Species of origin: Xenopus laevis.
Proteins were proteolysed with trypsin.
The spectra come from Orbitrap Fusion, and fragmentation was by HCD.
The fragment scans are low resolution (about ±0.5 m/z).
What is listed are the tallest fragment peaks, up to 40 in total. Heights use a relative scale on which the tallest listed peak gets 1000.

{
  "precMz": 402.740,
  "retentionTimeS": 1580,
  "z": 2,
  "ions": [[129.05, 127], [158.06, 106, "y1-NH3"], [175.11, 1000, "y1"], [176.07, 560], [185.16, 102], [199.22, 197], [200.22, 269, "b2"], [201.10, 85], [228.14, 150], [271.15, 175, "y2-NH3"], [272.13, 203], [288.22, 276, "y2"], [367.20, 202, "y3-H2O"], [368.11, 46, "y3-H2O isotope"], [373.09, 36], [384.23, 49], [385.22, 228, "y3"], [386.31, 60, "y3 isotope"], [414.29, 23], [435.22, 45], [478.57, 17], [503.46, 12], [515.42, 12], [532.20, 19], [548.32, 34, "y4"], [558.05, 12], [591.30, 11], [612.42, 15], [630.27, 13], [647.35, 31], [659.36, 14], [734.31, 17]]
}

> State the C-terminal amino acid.
R = arginine.

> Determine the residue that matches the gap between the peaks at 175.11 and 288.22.
They sit 113.11 apart, and that matches leucine or isoleucine (L/I) (residue mass 113.08).

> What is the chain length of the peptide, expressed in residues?
Length: 7 residues.

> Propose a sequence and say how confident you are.
KAGYPIR (prob. 0.99)